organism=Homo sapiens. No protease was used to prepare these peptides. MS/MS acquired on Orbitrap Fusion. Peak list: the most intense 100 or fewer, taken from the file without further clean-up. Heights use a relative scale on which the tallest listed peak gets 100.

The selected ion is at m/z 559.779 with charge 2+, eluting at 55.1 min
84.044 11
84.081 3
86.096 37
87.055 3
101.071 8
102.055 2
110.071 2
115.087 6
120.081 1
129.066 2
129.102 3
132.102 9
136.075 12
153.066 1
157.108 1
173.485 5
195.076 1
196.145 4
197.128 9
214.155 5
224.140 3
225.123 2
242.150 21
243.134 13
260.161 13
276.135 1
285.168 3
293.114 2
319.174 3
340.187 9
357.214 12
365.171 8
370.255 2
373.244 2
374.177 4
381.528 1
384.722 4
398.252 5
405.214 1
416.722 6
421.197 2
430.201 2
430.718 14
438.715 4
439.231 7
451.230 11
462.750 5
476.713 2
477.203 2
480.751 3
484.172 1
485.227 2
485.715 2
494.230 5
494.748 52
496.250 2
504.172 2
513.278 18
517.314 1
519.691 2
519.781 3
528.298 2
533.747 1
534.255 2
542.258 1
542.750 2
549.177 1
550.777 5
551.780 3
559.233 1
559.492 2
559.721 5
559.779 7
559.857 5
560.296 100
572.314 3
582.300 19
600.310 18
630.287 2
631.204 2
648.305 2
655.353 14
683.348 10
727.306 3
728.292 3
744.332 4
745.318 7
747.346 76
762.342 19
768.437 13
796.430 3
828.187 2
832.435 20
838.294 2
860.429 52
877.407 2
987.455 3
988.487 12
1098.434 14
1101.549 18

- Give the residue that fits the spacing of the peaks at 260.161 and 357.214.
  gap=97.053; residue=proline (P); residue mass=97.053

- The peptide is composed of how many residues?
  Number of residues: 9.

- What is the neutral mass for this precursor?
  Taking the proton mass 1.00728 off the m/z and then multiplying by 2 gives 1117.543 Da.

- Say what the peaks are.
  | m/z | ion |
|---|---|
| 84.044 | E-H2O immonium |
| 86.096 | L/I immonium |
| 87.055 | N immonium |
| 101.071 | a1+ |
| 102.055 | E immonium |
| 132.102 | y1+ |
| 136.075 | Y immonium |
| 214.155 | a2+ |
| 224.140 | b2-H2O+ |
| 225.123 | b2-NH3+ |
| 242.150 | b2+ |
| 243.134 | y2-NH3+ |
| 260.161 | y2+ |
| 340.187 | y3-NH3+ |
| 357.214 | y3+ |
| 405.214 | b3+ |
| 534.255 | b4+ |
| 550.777 | parent-H2O++ |
| 559.779 | parent++ |
| 630.287 | b5-H2O+ |
| 648.305 | b5+ |
| 744.332 | b6-H2O+ |
| 745.318 | b6-NH3+ |
| 762.342 | b6+ |
| 877.407 | y7+ |
| 987.455 | b8+ |

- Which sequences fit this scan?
  - QIYENNPQL 99%
Apparently also in the isolation window: RQLDSM[Oxidation]IQL (2+, m/z 560.30): b2+ 285.168, y3+ 373.244, b3+ 398.252, b4+ 513.278, b5+ 600.310, b6+ 747.346, b7+ 860.429, b8+ 988.487